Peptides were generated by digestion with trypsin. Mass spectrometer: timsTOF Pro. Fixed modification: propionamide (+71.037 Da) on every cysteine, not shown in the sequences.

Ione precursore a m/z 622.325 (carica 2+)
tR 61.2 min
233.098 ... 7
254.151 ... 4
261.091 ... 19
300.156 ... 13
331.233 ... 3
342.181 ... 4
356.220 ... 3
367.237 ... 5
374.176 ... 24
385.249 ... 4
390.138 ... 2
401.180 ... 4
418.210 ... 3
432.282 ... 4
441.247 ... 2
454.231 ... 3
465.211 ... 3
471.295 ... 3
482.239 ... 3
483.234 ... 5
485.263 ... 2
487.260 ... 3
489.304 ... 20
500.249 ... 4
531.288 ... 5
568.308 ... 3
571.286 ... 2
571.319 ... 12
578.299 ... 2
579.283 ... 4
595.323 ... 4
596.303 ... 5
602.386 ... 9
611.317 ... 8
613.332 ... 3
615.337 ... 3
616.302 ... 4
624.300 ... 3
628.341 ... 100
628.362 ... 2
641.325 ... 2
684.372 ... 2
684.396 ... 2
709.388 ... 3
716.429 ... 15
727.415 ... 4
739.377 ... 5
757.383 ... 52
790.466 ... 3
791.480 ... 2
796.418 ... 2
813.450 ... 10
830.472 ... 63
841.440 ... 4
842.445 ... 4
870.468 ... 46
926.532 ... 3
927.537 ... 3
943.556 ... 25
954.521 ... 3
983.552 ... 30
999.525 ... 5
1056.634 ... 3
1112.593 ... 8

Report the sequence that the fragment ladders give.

Taking the precursor at m/z 622.325 with its charge of 2+, we get a neutral mass of 1242.635 Da.

y series, read from the C-terminus, beginning at water plus a proton (19.018):
y ion 418.210: +399.192 = a gap of unknown composition
y ion 531.288: +113.078 = L/I
y ion 628.341: +97.053 = P
y ion 757.383: +129.042 = E
y ion 870.468: +113.085 = L/I
y ion 983.552: +113.084 = L/I
y ion 1112.593: +129.041 = E
What is left from the last y ion to MH+: 131.05 = M

For the b series, read from the N-terminus and start from a proton (1.007):
b2 261.091: +260.084 = a gap that may be E + M (this step gives no order)
b3 374.176: +113.085 = L/I
b4 487.260: +113.084 = L/I
b5 616.302: +129.042 = E

Together the steps give MELLEPL[399.192 Da], with each open stretch written as its mass. L = Leu or Ile.

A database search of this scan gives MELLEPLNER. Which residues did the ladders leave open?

The gap of 399.192 is NER, calculated 399.187.
Total: 1242.628 Da calculated, 1242.635 Da from the precursor.

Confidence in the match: very high
Assignments: y5 = 628.34; y6 = 757.38; y7 = 870.47; y8 = 983.55; b3 = 374.18; b2 = 261.09; y5-NH3 = 611.32; y9 = 1112.59; a2 = 233.10; y4 = 531.29; y6-H2O = 739.38; y3-NH3 = 401.18; b5 = 616.30; internal ELL = 356.22; y3 = 418.21; b4 = 487.26; internal EPLN = 454.23; internal ELLE = 485.26